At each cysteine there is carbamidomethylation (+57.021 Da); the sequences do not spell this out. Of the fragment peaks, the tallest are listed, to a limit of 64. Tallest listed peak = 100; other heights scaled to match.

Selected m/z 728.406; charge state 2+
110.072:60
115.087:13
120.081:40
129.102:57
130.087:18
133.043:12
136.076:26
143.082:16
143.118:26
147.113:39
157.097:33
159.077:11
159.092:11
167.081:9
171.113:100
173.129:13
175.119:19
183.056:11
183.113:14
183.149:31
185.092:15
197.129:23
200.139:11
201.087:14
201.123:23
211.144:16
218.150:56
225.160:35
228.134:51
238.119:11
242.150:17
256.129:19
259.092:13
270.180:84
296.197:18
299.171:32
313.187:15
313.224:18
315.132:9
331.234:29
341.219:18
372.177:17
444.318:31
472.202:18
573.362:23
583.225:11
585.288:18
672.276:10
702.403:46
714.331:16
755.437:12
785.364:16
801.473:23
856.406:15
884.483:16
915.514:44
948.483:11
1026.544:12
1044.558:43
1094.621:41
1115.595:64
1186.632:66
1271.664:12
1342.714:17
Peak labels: 147.113 = y1 +K, 218.150 = y2 +A, 331.234 = y3 +I, 444.318 = y4 +L, 573.362 = y5 +E, 702.403 = y6 +E, 801.473 = y7 +V, 915.514 = y8 +N, 1044.558 = y9 +E, 1115.595 = y10 +A, 1186.632 = y11 +A, 1342.714 = y13 +GV, 171.113 = b2 +IG, 270.180 = b3 +V, 341.219 = b4 +A, 129.102 = y1-H2O, 130.087 = y1-NH3, 200.139 = y2-H2O, 201.123 = y2-NH3, 313.224 = y3-H2O, 1026.544 = y9-H2O, 143.118 = a2, 115.087 = AA-CO internal, 143.082 = AA internal, 157.097 = GV internal, 201.087 = AE internal, 228.134 = GVA internal, 242.150 = VAA internal, 259.092 = EE internal, 299.171 = GVAA internal, 315.132 = AEN internal, 372.177 = EEL internal, 472.202 = ENVE internal
Suggested sequence: IGVAAENVEELIAK
Reliability: secure
Modifications: none
Explained intensity: 65%
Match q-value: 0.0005
Source protein: DNAation factor subunit beta (LOC118281778, A0A2H1VMR1)
Measured neutral mass: 1454.797 Da
Order not fixed by the main ion series: none

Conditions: Organisms in this study: Spodoptera frugiperda and Trichoplusia ni. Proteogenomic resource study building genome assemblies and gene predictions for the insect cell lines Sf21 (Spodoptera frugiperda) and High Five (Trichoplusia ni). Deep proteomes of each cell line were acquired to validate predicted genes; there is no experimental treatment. Sample conditions: strain: Sf21; material: cells; extract: tryptic peptides, high pH reversed-phase prefractionated; method: MaxQuant Andromeda peak list, HCD FTMS. Digested with trypsin. Charge deconvolution was applied to those fragments whose charge was readable.